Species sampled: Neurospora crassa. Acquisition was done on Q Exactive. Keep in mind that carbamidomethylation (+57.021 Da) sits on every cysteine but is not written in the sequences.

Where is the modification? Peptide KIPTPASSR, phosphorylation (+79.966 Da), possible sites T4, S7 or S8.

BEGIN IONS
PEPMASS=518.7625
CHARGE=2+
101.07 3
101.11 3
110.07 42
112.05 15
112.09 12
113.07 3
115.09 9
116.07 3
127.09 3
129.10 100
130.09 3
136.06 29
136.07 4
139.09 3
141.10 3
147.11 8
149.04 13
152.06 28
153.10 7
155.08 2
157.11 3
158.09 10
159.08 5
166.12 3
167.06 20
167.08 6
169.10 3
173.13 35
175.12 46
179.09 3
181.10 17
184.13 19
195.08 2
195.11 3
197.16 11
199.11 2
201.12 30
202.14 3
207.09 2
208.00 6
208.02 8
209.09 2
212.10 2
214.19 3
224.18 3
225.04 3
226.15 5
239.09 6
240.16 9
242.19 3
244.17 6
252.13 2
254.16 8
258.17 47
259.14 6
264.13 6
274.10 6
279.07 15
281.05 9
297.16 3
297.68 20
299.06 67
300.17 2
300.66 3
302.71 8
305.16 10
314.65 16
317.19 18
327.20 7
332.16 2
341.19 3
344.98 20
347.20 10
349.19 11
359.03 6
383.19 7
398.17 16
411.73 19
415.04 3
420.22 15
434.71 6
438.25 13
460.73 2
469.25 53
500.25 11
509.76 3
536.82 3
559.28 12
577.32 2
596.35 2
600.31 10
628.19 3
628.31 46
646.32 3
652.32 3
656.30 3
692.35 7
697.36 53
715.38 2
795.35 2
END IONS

Fits T4, not S7: y5^2+ at 259.14 and y4 at 420.22. Take y5^2+ at 259.14 and y4 at 420.22: this evidence fits T4 and not S8. The modification sits at T4, so the peptide is KIPT(ph)PASSR.

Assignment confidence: near certain
Assigned peaks: y1 +R = 175.12, y3 +SS = 349.19, y4 +A = 420.22, y5^2+ +P = 259.14, y7 +PT(ph) = 795.35, y7^2+ = 398.17, b2 +KI = 242.19, y1-H2O = 157.11, y1-NH3 = 158.09, y3-NH3 = 332.16, y5-NH3 = 500.25, y6-H3PO4 = 600.31, y6-H3PO4^2+ = 300.66, y7-H3PO4 = 697.36, b2-H2O = 224.18, a1 = 101.11, a2 = 214.19, precursor-H2O^2+ = 509.76, imm. R-NH3 = 112.09